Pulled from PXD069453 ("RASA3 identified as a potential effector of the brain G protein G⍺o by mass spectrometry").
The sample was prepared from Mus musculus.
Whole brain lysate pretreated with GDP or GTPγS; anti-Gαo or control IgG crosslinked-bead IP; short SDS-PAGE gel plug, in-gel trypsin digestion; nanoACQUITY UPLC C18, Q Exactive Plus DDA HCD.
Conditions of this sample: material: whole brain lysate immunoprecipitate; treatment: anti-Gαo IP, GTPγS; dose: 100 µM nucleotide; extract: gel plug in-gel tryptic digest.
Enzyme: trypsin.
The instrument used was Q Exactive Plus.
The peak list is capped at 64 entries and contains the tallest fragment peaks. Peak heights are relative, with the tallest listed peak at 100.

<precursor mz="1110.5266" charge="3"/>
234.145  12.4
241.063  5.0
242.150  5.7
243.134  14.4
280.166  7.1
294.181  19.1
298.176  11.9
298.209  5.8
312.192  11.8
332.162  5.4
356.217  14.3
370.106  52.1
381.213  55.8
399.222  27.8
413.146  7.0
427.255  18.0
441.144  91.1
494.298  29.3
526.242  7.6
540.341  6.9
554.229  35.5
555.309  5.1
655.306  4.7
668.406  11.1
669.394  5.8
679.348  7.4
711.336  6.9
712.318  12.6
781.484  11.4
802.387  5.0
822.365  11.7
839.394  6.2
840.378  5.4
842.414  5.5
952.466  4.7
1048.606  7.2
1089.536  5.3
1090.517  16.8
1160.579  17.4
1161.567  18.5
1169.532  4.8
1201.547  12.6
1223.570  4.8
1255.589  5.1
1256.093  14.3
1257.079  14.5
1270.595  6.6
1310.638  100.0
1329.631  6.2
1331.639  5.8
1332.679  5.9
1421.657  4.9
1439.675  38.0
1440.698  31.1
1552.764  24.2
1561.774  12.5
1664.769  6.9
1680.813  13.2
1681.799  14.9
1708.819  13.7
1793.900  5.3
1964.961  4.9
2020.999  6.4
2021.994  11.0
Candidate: SPLTIC(cam)FPEYTGPSAFTEAVAHIQGQ(deam)YESK (moderate, 75%); alternatively SPLTIC(cam)FPEYTGPSAFTEAVAHIQ(deam)GQYESK (very low, 10%)
Protein: Isoform Alpha-2 of Guanine nucleotide-binding protein G(o) subunit alpha (Gnao1, P18872-2)
Residues: 282-311
Species: Mus musculus
Explained peaks for the leading candidate:
mz,ion
234.145,y2
242.150,internal AVA
280.166,b3-H2O
294.181,internal PLT-H2O
298.176,b3
312.192,internal PLT
381.213,b4-H2O
399.222,b4
494.298,b5-H2O
526.242,y4
655.306,y5
712.318,y6
822.365,y7-H2O
840.378,y7
1090.517,y9
1161.567,y10
1256.093,y23 2+
1329.631,y24 2+
1331.639,y12
1561.774,y14
1708.819,y15
2020.999,y19
2021.994,y19 13C